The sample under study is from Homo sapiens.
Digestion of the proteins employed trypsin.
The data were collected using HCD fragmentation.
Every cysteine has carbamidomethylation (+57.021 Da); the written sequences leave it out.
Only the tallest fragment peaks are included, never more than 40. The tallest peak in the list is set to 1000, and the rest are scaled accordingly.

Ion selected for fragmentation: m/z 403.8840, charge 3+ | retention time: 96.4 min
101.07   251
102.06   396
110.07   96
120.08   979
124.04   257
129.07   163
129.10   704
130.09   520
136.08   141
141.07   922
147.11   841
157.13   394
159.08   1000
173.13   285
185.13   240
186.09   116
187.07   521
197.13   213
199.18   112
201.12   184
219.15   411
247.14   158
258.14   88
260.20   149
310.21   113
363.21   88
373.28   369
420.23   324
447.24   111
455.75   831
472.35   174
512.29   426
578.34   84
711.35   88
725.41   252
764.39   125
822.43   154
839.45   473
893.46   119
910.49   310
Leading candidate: GELANFRFQK
Match probability: 99%
Modifications: none; Precursor mass error: -0.0 ppm; Cleavages seen: 6 of 9; Measured neutral mass: 1208.630 Da
Identified fragments: imm Q at 101.07 | imm E at 102.06 | imm F at 120.08 | y1-H2O at 129.10 | y1-NH3 at 130.09 | y1 at 147.11 | internal-LA-CO at 157.13 | a2 at 159.08 | internal-LA at 185.13 | internal-AN at 186.09 | b2 at 187.07 | y2-NH3 at 258.14 | y5 2+ at 363.21 | y6 2+ at 420.23 | y7-NH3 2+ at 447.24 | y7 2+ at 455.75 | y8 2+ at 512.29 | y4 at 578.34 | y5 at 725.41 | y6-NH3 at 822.43 | y6 at 839.45 | y7-NH3 at 893.46 | y7 at 910.49